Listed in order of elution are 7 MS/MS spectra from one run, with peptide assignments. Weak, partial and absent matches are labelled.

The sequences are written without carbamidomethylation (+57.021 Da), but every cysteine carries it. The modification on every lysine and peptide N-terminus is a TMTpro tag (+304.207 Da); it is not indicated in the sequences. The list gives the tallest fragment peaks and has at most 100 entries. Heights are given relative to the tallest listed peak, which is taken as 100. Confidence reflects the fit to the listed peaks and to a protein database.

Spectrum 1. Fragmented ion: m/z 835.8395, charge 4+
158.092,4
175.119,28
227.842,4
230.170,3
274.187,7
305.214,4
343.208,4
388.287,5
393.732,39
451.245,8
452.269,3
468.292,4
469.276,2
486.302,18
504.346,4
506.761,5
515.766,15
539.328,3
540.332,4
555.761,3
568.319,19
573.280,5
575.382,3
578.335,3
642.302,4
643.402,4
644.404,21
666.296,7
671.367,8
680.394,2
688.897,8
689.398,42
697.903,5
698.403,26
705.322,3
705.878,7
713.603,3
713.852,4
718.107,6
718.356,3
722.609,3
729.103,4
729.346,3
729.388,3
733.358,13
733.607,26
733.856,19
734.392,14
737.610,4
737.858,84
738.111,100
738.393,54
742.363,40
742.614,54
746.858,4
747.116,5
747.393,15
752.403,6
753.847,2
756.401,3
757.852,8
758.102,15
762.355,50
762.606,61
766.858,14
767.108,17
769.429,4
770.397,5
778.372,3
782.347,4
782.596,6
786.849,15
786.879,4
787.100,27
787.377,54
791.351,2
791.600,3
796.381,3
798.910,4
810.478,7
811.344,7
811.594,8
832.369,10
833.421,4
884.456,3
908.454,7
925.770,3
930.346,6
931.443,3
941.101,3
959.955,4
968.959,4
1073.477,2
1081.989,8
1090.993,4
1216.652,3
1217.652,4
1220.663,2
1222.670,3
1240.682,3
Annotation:
  175.12 y(1) +R
  486.30 y(4) +PLT
  393.73 y(7)++ +GSR
  451.25 y(8)++ +D
  515.77 y(9)++ +E
  573.28 y(10)++ +D
  343.21 b(6)+++
  578.34 b(7)++ +Q
  671.37 b(9)++ +GE
  158.09 y(1)-NH3
  468.29 y(4)-H2O
  469.28 y(4)-NH3
  769.43 y(7)-NH3
  884.46 y(8)-NH3
  506.76 y(9)-H2O++
  705.88 b(10)-H3PO4++
  770.40 b(11)-H3PO4++
  798.91 b(12)-H3PO4++
  811.34 parent-H3PO4++++
  305.21 whole tag
  811.59 parent-H3PO4++++ isotope
Peptide: RRQPQGQGES(ph)EGS(ph)S(ph)S(ph)DEDGSRPLTR (0.90)

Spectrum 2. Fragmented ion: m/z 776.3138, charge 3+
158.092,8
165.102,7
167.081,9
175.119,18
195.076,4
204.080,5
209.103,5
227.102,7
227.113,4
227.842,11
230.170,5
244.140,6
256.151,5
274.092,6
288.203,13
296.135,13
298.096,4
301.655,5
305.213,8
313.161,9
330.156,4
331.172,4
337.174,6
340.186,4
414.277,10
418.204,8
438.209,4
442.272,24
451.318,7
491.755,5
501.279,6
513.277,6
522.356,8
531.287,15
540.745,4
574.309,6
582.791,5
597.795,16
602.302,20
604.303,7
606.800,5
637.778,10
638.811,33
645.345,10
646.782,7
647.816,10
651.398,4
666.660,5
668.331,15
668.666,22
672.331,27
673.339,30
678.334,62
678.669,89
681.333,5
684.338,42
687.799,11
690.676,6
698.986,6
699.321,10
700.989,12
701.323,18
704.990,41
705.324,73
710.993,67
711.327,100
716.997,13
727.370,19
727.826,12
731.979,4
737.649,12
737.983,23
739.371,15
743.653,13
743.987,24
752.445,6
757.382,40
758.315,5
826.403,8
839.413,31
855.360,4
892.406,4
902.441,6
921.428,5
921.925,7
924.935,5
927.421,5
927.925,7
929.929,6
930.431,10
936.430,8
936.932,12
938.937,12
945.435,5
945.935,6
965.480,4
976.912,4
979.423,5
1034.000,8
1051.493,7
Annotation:
  175.12 y(1) +R
  758.32 y(6)
  855.36 y(7) +P
  442.27 b(1) +H
  602.30 b(2) +C
  301.66 b(2)++
  673.34 b(3) +A
  337.17 b(3)++
  158.09 y(1)-NH3
  244.14 y(2)-H3PO4
  331.17 y(3)-H3PO4
  418.20 y(4)-H3PO4
  531.29 y(5)-H3PO4
  757.38 y(7)-H3PO4
  540.75 y(9)-H3PO4++
  646.78 y(11)-H3PO4++
  839.41 b(5)-H3PO4
  1051.49 b(7)-H3PO4
  604.30 b(8)-H3PO4++
  687.80 b(9)-H3PO4++
  414.28 a(1)
  574.31 a(2)
  645.35 a(3)
  743.65 parent-H3PO4+++
  340.19 int PEL
  305.21 whole tag
  743.99 parent-H3PO4+++ isotope
Peptide: HCAPS(ph)PDRS(ph)PELSSS(ph)R (0.75); HCAPS(ph)PDRS(ph)PELSS(ph)SR (0.15); HCAPS(ph)PDRS(ph)PELS(ph)SSR (0.05)

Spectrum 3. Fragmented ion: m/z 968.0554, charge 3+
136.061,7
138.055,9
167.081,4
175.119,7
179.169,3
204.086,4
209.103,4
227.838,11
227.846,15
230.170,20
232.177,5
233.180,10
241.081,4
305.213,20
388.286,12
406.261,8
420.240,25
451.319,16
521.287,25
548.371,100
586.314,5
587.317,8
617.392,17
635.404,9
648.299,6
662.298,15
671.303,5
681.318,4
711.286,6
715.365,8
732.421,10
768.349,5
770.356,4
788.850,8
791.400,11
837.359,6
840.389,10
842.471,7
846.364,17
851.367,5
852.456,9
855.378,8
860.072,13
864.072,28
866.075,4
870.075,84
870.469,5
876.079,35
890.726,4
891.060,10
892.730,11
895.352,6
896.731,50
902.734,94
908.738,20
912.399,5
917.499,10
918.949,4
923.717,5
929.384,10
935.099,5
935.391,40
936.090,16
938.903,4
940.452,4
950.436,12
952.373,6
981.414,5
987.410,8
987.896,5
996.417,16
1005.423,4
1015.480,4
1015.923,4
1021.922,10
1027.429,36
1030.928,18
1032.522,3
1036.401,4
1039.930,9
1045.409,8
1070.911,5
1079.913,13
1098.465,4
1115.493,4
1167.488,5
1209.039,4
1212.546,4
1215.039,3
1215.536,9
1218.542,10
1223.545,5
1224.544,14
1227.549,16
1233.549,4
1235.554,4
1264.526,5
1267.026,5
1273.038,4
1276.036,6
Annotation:
  451.32 y(1) +K
  548.37 y(2) +P
  715.37 y(3) +S(ph)
  1015.48 y(6) +NAD
  406.26 b(1) +T
  521.29 b(2) +D
  681.32 b(3) +C
  768.35 b(4) +S
  855.38 b(5) +S
  912.40 b(6) +G
  1027.43 b(7) +D
  1098.47 b(8) +A
  711.29 b(10)++ +S(ph)R
  617.39 y(3)-H3PO4
  732.42 y(4)-H3PO4
  917.50 y(6)-H3PO4
  1032.52 y(7)-H3PO4
  770.36 y(11)-H3PO4++
  1167.49 b(9)-H3PO4
  662.30 b(10)-H3PO4++
  895.35 b(14)-H3PO4++
  952.37 b(15)-H3PO4++
  987.90 b(16)-H3PO4++
  1045.41 b(17)-H3PO4++
  935.39 parent-H3PO4+++
  305.21 whole tag
Peptide: TDCSSGDAS(ph)RPSS(ph)DNADS(ph)PK (0.65); TDCSSGDAS(ph)RPS(ph)SDNADS(ph)PK (0.30)

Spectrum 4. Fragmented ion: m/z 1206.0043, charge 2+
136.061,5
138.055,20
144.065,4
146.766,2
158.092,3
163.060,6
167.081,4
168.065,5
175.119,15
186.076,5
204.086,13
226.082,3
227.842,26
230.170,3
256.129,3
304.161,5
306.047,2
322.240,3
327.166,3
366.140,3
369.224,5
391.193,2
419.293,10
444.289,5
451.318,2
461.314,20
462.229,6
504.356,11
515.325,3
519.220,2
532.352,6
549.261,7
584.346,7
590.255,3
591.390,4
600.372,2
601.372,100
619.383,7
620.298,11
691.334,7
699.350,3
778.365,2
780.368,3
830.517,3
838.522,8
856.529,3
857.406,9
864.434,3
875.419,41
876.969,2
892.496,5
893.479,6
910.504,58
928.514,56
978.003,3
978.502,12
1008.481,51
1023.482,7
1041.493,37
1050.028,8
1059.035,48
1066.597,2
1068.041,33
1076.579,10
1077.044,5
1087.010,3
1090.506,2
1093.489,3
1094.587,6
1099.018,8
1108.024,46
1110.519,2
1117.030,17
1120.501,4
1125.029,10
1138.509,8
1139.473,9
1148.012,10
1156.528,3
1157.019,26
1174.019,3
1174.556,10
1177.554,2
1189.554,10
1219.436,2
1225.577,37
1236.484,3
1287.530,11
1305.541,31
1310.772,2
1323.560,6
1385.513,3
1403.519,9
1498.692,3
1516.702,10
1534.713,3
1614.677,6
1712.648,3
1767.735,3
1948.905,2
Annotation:
  175.12 y(1) +R
  304.16 y(2) +E
  391.19 y(3) +S
  462.23 y(4) +A
  549.26 y(5) +S
  620.30 y(6) +A
  691.33 y(7) +A
  778.37 y(8) +S
  875.42 y(9) +P
  1139.47 y(11) +PS(ph)
  1403.52 y(13) +PS(ph)
  1712.65 y(16) +PPD
  461.31 b(1) +R
  532.35 b(2) +A
  699.35 b(3) +S(ph)
  1008.48 b(6) +PPD
  158.09 y(1)-NH3
  857.41 y(9)-H2O
  1041.49 y(11)-H3PO4
  1305.54 y(13)-H3PO4
  1385.51 y(13)-H2O
  1614.68 y(16)-H3PO4
  515.33 b(2)-NH3
  601.37 b(3)-H3PO4
  910.50 b(6)-H3PO4
  1174.56 b(8)-H3PO4
  504.36 a(2)
  1157.02 parent-H3PO4++
  256.13 int PSA
  327.17 int PSAA
Peptide: RAS(ph)PPDPS(ph)PS(ph)PSAASASER (0.99)

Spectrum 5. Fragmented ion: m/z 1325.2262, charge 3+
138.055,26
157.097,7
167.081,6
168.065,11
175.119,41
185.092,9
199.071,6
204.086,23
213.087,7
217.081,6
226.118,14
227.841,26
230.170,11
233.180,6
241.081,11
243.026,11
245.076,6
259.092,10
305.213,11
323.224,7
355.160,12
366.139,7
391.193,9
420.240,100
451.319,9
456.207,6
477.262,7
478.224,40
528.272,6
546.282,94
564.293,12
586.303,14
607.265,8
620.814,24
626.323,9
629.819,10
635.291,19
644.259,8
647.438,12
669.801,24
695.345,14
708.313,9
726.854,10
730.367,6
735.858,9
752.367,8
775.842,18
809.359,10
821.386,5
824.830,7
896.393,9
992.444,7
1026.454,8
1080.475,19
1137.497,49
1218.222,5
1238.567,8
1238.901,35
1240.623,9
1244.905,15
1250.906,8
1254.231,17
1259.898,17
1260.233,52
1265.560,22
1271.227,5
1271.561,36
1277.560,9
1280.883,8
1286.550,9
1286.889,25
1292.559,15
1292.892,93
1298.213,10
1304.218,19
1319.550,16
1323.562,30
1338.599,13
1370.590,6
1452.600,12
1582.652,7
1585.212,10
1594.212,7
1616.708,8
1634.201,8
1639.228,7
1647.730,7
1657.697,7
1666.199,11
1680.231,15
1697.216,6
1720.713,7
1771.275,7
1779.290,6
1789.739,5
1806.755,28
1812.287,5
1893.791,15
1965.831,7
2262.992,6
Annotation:
  175.12 y(1) +R
  391.19 y(3) +SE
  478.22 y(4) +S
  607.27 y(5) +E
  708.31 y(6) +T
  809.36 y(7) +T
  896.39 y(8) +S
  1080.48 y(10) +PS
  1137.50 y(11) +G
  1323.56 y(13) +GE
  1452.60 y(14) +E
  1806.76 y(17) +PQE
  1893.79 y(18) +S
  420.24 b(1) +N(deam)
  477.26 b(2) +G
  644.26 b(3) +S(ph)
  824.83 b(12)++
  1789.74 y(17)-NH3
  1616.71 y(31)-H3PO4++
  546.28 b(3)-H3PO4
  1338.60 b(10)-H3PO4
  669.80 b(10)-H3PO4++
  775.84 b(12)-H3PO4++
  1292.56 parent-H3PO4+++
  1319.55 parent-NH3+++
  355.16 int PQE
  305.21 whole tag
Peptide: N(deam)GS(ph)PS(ph)LGRDSPDTM(ox)LASPQEEGEGPSSTTESSER (0.90)

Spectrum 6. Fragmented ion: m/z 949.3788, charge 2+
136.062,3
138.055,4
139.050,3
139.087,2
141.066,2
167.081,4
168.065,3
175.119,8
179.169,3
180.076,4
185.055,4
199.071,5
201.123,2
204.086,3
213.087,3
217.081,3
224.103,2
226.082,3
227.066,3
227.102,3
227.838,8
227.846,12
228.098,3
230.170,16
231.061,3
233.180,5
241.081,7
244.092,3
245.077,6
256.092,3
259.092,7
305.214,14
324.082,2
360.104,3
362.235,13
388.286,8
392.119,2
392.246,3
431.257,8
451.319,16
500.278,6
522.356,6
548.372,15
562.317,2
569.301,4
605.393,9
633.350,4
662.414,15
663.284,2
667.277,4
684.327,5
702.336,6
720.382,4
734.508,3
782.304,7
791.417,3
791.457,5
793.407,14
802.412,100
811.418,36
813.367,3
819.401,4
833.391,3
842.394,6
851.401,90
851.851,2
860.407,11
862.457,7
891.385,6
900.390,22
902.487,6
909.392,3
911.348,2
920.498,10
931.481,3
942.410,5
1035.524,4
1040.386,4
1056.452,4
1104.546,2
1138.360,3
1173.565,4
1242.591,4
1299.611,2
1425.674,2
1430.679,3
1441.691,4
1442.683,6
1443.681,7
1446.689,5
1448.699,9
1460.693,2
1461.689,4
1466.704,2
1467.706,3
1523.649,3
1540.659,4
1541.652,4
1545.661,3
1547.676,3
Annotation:
  451.32 y(1) +K
  548.37 y(2) +P
  605.39 y(3) +G
  662.41 y(4) +G
  791.46 y(5) +E
  920.50 y(6) +E
  1035.52 y(7) +D
  362.24 b(1) +G
  902.49 y(6)-H2O
  1104.55 y(8)-H3PO4
  431.26 b(2)-H3PO4
  1138.36 b(7)-H3PO4
  900.39 parent-H3PO4++
  305.21 whole tag
Peptide: GS(ph)S(ph)S(ph)DEEGGPK (0.99)

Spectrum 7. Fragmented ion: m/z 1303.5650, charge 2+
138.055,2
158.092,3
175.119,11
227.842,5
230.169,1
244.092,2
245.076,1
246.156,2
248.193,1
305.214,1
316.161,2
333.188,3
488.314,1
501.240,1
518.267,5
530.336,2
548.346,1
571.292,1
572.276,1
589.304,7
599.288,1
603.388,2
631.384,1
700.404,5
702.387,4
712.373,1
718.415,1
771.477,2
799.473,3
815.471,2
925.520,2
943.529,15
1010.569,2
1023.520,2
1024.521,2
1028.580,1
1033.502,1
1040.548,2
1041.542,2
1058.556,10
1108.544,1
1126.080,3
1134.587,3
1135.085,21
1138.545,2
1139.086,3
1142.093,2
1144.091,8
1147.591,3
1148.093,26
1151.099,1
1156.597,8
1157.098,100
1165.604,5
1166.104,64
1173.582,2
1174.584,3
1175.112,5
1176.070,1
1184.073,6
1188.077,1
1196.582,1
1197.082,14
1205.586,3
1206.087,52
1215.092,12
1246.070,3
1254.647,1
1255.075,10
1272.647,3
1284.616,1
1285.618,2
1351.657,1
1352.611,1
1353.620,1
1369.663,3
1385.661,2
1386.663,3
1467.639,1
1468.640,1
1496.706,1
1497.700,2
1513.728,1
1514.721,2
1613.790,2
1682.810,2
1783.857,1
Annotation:
  175.12 y(1) +R
  246.16 y(2) +A
  333.19 y(3) +S
  518.27 y(5) +GQ
  589.30 y(6) +A
  702.39 y(7) +I
  815.47 y(8) +L
  943.53 y(9) +Q
  1058.56 y(10) +D
  1173.58 y(11) +D
  548.35 b(2) +SR
  158.09 y(1)-NH3
  316.16 y(3)-NH3
  501.24 y(5)-NH3
  571.29 y(6)-H2O
  572.28 y(6)-NH3
  925.52 y(9)-H2O
  1040.55 y(10)-H2O
  1284.62 y(12)-H2O
  1385.66 y(13)-H3PO4
  1513.73 y(14)-H3PO4
  530.34 b(2)-H2O
  631.38 b(3)-H3PO4
  305.21 whole tag
  1041.54 y(10)-H2O isotope
  1174.58 y(11) isotope
  1285.62 y(12)-H2O isotope
  1514.72 y(14)-H3PO4 isotope
Peptide: SRT(ph)S(ph)VQT(ph)EDDQLIAGQSAR (0.60); S(ph)RTS(ph)VQT(ph)EDDQLIAGQSAR (0.25)

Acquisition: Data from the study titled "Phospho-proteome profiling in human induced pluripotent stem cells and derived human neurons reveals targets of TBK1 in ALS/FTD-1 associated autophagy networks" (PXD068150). The sample was obtained from Homo sapiens. Digestion protease: trypsin. Fragmentation: HCD.